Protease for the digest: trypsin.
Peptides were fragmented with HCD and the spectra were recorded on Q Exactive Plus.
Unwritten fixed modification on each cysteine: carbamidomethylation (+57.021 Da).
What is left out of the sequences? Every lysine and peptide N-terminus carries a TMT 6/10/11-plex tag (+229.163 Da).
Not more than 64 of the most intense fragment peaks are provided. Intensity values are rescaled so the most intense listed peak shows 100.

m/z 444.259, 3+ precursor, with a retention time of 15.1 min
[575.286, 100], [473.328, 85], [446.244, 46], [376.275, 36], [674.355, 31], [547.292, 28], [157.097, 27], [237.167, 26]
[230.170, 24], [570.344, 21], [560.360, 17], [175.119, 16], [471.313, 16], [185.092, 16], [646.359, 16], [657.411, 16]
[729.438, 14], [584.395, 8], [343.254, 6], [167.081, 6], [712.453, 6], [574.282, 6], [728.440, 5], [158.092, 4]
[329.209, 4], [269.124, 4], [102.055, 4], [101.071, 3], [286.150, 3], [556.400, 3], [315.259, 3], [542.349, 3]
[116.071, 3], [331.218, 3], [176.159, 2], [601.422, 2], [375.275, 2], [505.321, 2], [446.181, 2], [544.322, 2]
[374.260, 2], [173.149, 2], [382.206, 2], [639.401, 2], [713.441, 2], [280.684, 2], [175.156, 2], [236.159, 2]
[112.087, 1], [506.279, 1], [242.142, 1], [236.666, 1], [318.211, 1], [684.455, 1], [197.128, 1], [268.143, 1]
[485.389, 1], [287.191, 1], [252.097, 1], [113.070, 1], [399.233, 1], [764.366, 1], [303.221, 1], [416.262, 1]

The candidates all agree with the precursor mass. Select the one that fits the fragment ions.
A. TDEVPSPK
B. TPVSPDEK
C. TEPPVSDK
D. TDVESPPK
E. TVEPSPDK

(A)

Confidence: high
Matched peaks:
376.275 y1+
473.328 y2+
237.167 y2++
560.360 y3+
280.684 y3++
657.411 y4+
329.209 y4++
331.218 b1+
446.244 b2+
575.286 b3+
674.355 b4+
542.349 y3-H2O+
639.401 y4-H2O+
303.221 a1+
547.292 a3+
646.359 a4+
157.097 int(PS-CO)
167.081 int(PS-H2O)
185.092 int(PS)
197.128 int(VP)
102.055 imm(E)
230.170 tag ion